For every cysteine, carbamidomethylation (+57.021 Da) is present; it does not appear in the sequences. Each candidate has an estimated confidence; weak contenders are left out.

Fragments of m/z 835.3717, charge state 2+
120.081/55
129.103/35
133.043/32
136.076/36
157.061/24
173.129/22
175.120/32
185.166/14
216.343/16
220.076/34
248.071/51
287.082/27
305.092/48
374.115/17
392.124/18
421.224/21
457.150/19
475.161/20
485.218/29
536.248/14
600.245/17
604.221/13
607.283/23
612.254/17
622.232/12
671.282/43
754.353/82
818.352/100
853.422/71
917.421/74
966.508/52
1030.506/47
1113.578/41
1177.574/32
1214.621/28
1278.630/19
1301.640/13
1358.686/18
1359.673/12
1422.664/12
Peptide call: CSGSTFLVFADYM[Oxidation]R
Chance of being right: 0.99
Other contenders: nothing close
PTMs: oxidation on M13 | Theoretical neutral mass: 1668.7276 Da | Precursor error: +0.7 ppm | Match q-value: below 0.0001 | Protein match: transketolase (Esi_0002_0327, D7FQF5) | Organism: Ectocarpus siliculosus | Measured neutral mass: 1668.729 Da
Fragment matches: 120.08 (imm F) | 133.04 (a1) | 136.08 (imm Y) | 175.12 (y1) | 220.08 (a2) | 248.07 (b2) | 287.08 (b3-H2O) | 305.09 (b3) | 374.12 (b4-H2O) | 392.12 (b4) | 421.22 (y3-CH4SO) | 475.16 (b5-H2O) | 485.22 (y3) | 536.25 (y4-CH4SO) | 600.25 (y4) | 607.28 (y5-CH4SO) | 622.23 (b6-H2O) | 671.28 (y5) | 754.35 (y6-CH4SO) | 818.35 (y6) | 853.42 (y7-CH4SO) | 917.42 (y7) | 966.51 (y8-CH4SO) | 1030.51 (y8) | 1113.58 (y9-CH4SO) | 1177.57 (y9) | 1214.62 (y10-CH4SO) | 1278.63 (y10) | 1422.66 (y12)

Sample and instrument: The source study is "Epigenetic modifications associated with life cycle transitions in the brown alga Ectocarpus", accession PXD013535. Sample: Ectocarpus siliculosus. Conditions of this sample: strain: Ec32; material: histones from isolated nuclei; extract: acid-extracted histones, SDS-PAGE gel band, protease digest. The peptides result from digestion with trypsin. These are HCD spectra acquired on Q Exactive HF-X.